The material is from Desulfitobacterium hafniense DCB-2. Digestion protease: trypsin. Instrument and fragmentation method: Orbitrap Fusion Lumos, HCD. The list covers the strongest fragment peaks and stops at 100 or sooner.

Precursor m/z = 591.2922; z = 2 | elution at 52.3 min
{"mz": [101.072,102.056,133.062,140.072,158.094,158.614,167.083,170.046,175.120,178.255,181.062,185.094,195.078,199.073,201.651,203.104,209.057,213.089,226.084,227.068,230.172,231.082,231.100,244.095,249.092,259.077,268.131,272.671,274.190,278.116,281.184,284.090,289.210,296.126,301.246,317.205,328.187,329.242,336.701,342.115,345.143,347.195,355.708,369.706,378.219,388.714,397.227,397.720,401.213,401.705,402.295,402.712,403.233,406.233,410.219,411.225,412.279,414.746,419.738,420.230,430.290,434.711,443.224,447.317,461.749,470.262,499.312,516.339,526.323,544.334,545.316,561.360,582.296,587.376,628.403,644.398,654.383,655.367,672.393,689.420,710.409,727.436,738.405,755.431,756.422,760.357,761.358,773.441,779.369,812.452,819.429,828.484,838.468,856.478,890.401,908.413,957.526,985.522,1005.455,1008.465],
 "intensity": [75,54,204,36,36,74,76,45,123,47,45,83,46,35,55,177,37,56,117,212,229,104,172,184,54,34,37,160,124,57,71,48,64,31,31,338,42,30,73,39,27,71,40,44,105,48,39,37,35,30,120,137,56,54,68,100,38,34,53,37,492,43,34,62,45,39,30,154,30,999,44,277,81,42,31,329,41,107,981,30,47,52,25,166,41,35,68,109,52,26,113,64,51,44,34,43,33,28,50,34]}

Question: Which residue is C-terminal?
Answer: Asparagine, written N.

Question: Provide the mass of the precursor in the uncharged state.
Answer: 1180.570 Da. Working: subtract the proton mass 1.00728 from the m/z, then multiply by 2.

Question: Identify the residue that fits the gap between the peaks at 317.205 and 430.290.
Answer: Peak-to-peak difference 113.085; matches leucine or isoleucine (L/I), residue mass 113.084.

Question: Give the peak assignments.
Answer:
mz,ion
133.062,y(1)
317.205,b(1)
430.290,b(2)
544.334,b(3)
672.393,b(4)
819.429,b(5)
244.095,y(2)-18
345.143,y(3)-18
412.279,b(2)-18
526.323,b(3)-18
654.383,b(4)-18
655.367,b(4)-17
755.431,b(5)-64
856.478,b(6)-64
985.522,b(7)-64
289.210,a(1)
402.295,a(2)
516.339,a(3)
644.398,a(4)
101.072,imm. Q
102.056,imm. E
230.172,intact tag

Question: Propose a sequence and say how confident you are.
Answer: [TMT6plex]-SLNQM[Oxidation]TEN
Estimated confidence: confident